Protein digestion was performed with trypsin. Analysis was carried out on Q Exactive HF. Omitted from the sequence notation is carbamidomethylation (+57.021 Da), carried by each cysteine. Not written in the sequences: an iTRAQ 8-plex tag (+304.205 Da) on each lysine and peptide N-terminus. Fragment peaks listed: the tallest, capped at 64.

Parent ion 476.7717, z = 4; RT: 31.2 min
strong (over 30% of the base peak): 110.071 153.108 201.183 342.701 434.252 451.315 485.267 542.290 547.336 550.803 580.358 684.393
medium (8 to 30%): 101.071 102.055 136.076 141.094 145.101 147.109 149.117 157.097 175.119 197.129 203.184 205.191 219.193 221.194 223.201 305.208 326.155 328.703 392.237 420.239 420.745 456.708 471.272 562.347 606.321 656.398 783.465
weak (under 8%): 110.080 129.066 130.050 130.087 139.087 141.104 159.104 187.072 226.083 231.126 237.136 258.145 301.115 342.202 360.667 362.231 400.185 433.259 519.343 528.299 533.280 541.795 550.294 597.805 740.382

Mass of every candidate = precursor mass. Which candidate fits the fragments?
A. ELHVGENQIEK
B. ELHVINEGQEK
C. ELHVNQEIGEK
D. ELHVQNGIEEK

A, namely ELHVGENQIEK.

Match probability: 99%
Annotated peaks: 342.701 b3(2+), 110.071 imm. H, 547.336 b2, 451.315 y1, 434.252 b1, 542.290 b7(2+), 485.267 b6(2+), 580.358 y2, 684.393 b3, 420.745 b5(2+), 101.071 imm. Q, 102.055 imm. E, 392.237 b4(2+), 562.347 y2-18, 656.398 a3, 606.321 b8(2+), 157.097 int(VG), 783.465 b4, 301.115 int(GEN), 519.343 a2, 597.805 b8-17(2+), 533.280 b7-18(2+), 187.072 int(GE)